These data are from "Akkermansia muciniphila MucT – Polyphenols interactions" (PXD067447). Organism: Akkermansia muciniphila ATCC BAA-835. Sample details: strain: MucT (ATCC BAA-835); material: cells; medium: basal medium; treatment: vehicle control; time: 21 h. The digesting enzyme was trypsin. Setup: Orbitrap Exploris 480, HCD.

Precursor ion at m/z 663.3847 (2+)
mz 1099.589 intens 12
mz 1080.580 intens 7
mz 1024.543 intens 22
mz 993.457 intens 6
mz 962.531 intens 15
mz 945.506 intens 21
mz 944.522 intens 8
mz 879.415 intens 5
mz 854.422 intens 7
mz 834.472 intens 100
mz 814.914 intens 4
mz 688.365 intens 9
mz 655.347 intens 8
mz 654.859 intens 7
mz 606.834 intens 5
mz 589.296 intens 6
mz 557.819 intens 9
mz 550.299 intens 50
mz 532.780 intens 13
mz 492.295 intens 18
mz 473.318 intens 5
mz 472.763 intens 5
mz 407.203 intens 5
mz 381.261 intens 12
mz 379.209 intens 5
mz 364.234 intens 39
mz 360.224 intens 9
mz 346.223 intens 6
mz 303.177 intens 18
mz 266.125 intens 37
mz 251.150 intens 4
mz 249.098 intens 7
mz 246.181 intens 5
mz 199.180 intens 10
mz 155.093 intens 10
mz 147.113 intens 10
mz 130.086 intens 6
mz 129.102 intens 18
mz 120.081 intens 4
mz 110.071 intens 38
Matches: {"LIHQPTYLNVK": "99%"}
Mods: none | Formula: C62H100N16O16 | Monoisotopic mass: 1324.7503 Da | Precursor mass error: +3.4 ppm | Share of listed intensity explained: 76% | Cleavages seen: 7 of 10 | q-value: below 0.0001 | Taxon: Akkermansia muciniphila | Observed mass: 1324.755 Da
Peak labels: immonium H = 110.071, y1-H2O = 129.102, y1-NH3 = 130.086, y1 = 147.113, a2 = 199.180, y2 = 246.181, int. IH = 251.150, int. HQ = 266.125, b3-H2O = 346.223, y3 = 360.224, b3 = 364.234, int. IHQ = 379.209, y8-H2O^2 = 472.763, b4 = 492.295, y9^2 = 550.299, int. PTYLN = 589.296, y10^2 = 606.834, int. PTYLNV = 688.365, y7 = 834.472, y8-H2O = 944.522, y8-NH3 = 945.506, y8 = 962.531, b9 = 1080.580, y9 = 1099.589